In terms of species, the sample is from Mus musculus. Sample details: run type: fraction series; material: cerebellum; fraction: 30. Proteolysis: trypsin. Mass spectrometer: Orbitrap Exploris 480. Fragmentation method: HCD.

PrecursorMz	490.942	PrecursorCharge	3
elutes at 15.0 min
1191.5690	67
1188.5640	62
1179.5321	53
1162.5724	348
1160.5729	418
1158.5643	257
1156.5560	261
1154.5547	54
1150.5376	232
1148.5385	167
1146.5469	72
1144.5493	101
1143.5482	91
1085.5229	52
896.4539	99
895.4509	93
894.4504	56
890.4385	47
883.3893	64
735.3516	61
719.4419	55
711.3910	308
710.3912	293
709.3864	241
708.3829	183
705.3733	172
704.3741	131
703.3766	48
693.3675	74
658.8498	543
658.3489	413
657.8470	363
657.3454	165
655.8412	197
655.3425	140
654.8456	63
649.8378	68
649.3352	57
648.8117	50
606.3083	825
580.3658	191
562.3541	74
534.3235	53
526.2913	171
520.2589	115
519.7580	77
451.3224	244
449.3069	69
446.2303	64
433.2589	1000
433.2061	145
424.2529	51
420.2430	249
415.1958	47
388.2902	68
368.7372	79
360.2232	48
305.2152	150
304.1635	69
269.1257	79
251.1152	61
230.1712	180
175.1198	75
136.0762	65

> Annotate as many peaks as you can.
- y1, 451.3224
- y2, 580.3658
- y3²⁺, 368.7372
- y4²⁺, 433.2589
- y6²⁺, 526.2913
- b1, 420.2430
- b3, 606.3083
- b4, 735.3516
- b5²⁺, 446.2303
- y2-H2O, 562.3541
- y3-NH3, 719.4419
- y3-NH3²⁺, 360.2232
- y4-H2O²⁺, 424.2529
- internal ERE, 415.1958
- intact tag, 305.2152

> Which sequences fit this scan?
#1 [TMTpro]-DADEREK[TMTpro] (confidence 98%)